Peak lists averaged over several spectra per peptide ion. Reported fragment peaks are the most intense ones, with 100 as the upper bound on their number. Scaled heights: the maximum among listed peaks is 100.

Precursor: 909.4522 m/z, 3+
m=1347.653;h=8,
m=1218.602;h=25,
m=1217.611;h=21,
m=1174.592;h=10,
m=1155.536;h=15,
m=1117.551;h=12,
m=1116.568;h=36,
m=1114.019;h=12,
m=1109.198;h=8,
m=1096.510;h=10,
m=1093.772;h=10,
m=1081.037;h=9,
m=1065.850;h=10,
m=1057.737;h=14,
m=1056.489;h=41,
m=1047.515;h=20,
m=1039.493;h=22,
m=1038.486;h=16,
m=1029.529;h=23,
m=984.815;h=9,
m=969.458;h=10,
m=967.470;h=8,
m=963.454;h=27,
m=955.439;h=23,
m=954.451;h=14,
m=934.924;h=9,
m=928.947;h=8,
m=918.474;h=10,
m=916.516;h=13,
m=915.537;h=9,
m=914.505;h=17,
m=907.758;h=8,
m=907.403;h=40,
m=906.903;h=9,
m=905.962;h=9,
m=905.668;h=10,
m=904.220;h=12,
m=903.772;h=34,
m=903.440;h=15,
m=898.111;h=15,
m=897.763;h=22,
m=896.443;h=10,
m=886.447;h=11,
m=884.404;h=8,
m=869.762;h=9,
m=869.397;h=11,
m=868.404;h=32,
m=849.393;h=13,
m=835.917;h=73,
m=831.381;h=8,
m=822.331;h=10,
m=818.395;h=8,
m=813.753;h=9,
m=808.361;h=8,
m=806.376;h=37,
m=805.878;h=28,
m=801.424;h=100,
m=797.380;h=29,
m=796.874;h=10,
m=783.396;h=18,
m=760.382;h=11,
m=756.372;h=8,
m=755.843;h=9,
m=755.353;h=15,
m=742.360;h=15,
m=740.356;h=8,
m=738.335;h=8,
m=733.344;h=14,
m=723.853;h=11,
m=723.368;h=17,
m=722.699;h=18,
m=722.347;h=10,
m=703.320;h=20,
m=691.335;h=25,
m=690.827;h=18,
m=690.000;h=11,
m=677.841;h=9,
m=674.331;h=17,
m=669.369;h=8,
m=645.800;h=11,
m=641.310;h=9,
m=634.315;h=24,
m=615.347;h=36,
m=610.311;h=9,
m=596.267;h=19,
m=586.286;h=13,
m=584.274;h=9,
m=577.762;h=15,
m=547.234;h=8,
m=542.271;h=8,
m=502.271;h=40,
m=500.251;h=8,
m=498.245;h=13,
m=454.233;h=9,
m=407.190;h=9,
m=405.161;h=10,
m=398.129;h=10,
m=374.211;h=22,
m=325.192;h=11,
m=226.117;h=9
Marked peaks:
* 226.117 = internal PQ
* 374.211 = y3+
* 407.190 = b3+
* 502.271 = y4+
* 615.347 = y5+
* 634.315 = b5+
* 641.310 = b11++
* 690.827 = b12++
* 691.335 = b12++ isotope
* 723.368 = y12++
* 755.353 = b13++
* 755.843 = b13++ isotope
* 796.874 = b14-H2O++
* 797.380 = b6+
* 801.424 = y6+
* 805.878 = b14++
* 806.376 = b14++ isotope
* 835.917 = y14++
* 849.393 = b15++
* 868.404 = b7+
* 869.397 = b7+ isotope
* 886.447 = y15++
* 903.440 = p-H2O+++
* 903.772 = p-NH3+++
* 906.903 = b16++
* 914.505 = y7+
* 954.451 = b17-H2O++
* 955.439 = b8+
* 963.454 = b17++
* 1029.529 = y8+
* 1038.486 = b9-H2O+
* 1056.489 = b9+
* 1116.568 = y9+
* 1217.611 = y10+
* 1218.602 = y10+ isotope
Proposed sequence: YKDNIYASTPQVETSDIWIQQAR (very high, 99%)
Modified residues: none | Molecular formula: C121H184N32O40 | Calculated mass: 2725.3348 Da | Intensity explained: 54% | Bonds covered: 16 of 22

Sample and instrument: This sample is of Zea mays origin. The fragmentation method was CID.